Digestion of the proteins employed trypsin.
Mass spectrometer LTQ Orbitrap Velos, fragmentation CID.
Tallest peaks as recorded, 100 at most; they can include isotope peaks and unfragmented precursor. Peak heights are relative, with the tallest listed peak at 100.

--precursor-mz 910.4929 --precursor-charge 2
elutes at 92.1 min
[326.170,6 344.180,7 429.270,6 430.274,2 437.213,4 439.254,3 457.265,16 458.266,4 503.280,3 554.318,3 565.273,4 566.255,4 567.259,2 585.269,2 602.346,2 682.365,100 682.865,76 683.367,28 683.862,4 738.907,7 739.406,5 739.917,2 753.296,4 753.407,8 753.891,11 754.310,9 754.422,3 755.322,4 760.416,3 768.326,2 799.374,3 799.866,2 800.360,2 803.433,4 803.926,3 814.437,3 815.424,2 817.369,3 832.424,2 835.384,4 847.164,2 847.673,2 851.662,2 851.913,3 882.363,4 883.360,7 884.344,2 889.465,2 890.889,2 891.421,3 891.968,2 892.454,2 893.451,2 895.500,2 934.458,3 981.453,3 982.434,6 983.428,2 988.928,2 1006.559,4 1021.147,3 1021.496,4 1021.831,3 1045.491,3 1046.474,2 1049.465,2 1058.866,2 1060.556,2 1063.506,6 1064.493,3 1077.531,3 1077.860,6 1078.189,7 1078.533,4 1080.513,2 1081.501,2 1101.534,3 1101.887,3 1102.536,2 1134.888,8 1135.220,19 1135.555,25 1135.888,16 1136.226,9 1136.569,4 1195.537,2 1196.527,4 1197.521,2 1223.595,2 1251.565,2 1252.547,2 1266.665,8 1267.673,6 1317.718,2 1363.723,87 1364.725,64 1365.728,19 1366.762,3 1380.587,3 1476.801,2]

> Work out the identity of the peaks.
y4	503.280
y5 +V	602.346
y7 +SA	760.416
y9 +VF	1006.559
y11 +PY	1266.665
y12 +P	1363.723
y12^2	682.365
y13 +L	1476.801
y13^2	738.907
y14^2 +Q[Deamidated]	803.433
b3 +ITQ[Deamidated]	344.180
b4 +L	457.265
b5 +P	554.318
b7 +PY	814.437
b9 +VF	1060.556
b12 +SAV	1317.718
y8-H2O	889.465
b3-H2O	326.170
b4-H2O	439.254
b8-H2O	895.500
a4	429.270
a4 isotope	430.274
b4 isotope	458.266
y12^2 isotope	682.865
y12^2 2nd isotope	683.367
y13^2 isotope	739.406
y11 isotope	1267.673
y12 isotope	1364.725
y12 2nd isotope	1365.728

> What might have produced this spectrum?
ITQ[Deamidated]LPPYVFSAVNELK
Confidence: 98%

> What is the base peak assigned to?
Ion: y12^2. m/z: 682.365. Corresponds to the last 12 residues (PPYVFSAVNELK), charge 2+.

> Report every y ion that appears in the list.
y4, y5, y7, y9, y11, y12, y13 and y14.

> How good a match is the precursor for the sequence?
The theoretical value, m/z 910.4957, yields a relative error of -3.0 ppm.

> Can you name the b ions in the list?
b3, b4, b5, b7, b9 and b12.